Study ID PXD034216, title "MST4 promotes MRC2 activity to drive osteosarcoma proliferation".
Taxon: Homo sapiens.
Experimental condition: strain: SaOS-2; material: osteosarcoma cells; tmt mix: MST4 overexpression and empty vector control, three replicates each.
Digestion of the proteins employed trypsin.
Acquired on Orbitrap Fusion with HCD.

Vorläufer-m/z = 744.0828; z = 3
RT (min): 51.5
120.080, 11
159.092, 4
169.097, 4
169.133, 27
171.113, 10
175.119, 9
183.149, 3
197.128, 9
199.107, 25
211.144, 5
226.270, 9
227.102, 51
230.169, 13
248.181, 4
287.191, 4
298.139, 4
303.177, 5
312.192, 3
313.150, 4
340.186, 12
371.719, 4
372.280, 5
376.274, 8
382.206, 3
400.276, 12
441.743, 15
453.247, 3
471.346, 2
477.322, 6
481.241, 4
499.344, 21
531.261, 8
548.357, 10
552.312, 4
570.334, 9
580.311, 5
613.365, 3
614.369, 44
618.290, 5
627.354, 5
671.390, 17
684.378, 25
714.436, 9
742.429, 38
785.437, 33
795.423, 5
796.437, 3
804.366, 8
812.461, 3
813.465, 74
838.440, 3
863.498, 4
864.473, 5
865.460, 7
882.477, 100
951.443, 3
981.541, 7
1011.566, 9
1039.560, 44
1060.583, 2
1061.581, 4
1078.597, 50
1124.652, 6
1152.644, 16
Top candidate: [TMT6plex]-GIVN[Deamidated]GAAPELPVPTGGPAVGAR
Match probability: 0.99
Modified residues: a TMT 6/10/11-plex tag on the N-terminus and deamidation on N4 | Chemical formula: C96[13C]4H165N26[15N]O30 | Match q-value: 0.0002 | Protein: V-type proton ATPase subunit B, brain isoform (ATP6V1B2, P21281) | Protein positions: 8-29 | Species: Homo sapiens | Neutral mass: 2229.227 Da
Marked peaks:
120.080, 11 [?]
159.092, 4 [?]
169.097, 4 [int(AP)]
169.133, 27 [int(PV-CO)]
171.113, 10 [int(AV)]
175.119, 9 [y1]
183.149, 3 [int(LP-CO)]
197.128, 9 [int(PV)]
199.107, 25 [int(PT)]
211.144, 5 [int(LP)]
226.270, 9 [?]
227.102, 51 [int(PE)]
230.169, 13 [whole tag]
248.181, 4 [?]
287.191, 4 [b1]
298.139, 4 [int(APE)]
303.177, 5 [y3]
312.192, 3 [?]
313.150, 4 [int(PTGG)]
340.186, 12 [int(PEL)]
371.719, 4 [?]
372.280, 5 [a2]
376.274, 8 [?]
382.206, 3 [?]
400.276, 12 [b2]
441.743, 15 [y10²⁺]
453.247, 3 [?]
471.346, 2 [a3]
477.322, 6 [?]
481.241, 4 [int(PTGGPA)]
499.344, 21 [b3]
531.261, 8 [?]
548.357, 10 [?]
552.312, 4 [?]
570.334, 9 [y6]
580.311, 5 [?]
613.365, 3 [?]
614.369, 44 [b4]
618.290, 5 [?]
627.354, 5 [y7]
671.390, 17 [b5]
684.378, 25 [y8]
714.436, 9 [a6]
742.429, 38 [b6]
785.437, 33 [?]
795.423, 5 [?]
796.437, 3 [b7-NH3]
804.366, 8 [?]
812.461, 3 [?]
813.465, 74 [b7]
838.440, 3 [?]
863.498, 4 [?]
864.473, 5 [y10-H2O]
865.460, 7 [?]
882.477, 100 [y10]
951.443, 3 [?]
981.541, 7 [y11]
1011.566, 9 [a9]
1039.560, 44 [b9]
1060.583, 2 [y12-H2O]
1061.581, 4 [y12-NH3]
1078.597, 50 [y12]
1124.652, 6 [a10]
1152.644, 16 [b10]